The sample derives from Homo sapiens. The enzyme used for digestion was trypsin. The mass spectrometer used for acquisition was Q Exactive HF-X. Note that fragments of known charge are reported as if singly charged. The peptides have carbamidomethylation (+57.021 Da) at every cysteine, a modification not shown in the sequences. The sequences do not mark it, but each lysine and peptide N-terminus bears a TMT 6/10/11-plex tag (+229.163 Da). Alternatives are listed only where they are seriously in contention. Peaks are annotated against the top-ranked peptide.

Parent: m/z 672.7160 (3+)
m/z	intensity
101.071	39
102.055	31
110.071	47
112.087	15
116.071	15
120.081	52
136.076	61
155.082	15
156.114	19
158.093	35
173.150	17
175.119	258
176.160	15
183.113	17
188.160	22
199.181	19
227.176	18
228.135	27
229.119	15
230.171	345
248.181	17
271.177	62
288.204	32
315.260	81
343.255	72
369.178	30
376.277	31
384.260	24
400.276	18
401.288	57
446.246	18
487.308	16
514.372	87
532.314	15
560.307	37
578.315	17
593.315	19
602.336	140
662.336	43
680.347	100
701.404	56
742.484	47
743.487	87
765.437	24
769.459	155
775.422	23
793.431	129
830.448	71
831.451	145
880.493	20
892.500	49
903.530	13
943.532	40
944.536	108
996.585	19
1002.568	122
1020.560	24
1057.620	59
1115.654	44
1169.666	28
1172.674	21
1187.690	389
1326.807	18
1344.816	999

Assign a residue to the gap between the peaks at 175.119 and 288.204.
The interval measures 113.085 and matches leucine or isoleucine (L/I), residue mass 113.084.

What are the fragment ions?
175.119 -> y1 +R, 288.204 -> y2 +I, 401.288 -> y3 +I, 769.459 -> y7, 996.585 -> y9 +VQ, 446.246 -> b2 +ES, 593.315 -> b3 +F, 680.347 -> b4 +S, 793.431 -> b5 +L, 892.500 -> b6 +V, 1020.560 -> b7 +Q, 158.093 -> y1-NH3, 271.177 -> y2-NH3, 384.260 -> y3-NH3, 880.493 -> y8-NH3, 662.336 -> b4-H2O, 775.422 -> b5-H2O, 765.437 -> a5, 369.178 -> internal PGVD, 101.071 -> Q immonium, 102.055 -> E immonium, 112.087 -> R-NH3 immonium, 120.081 -> F immonium, 230.171 -> whole tag

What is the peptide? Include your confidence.
ESFSLVQVQPGVDIIR - 0.99

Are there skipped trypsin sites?
No.

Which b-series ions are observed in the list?
b2, b3, b4, b5, b6 and b7.

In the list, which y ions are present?
y1, y2, y3, y7 and y9.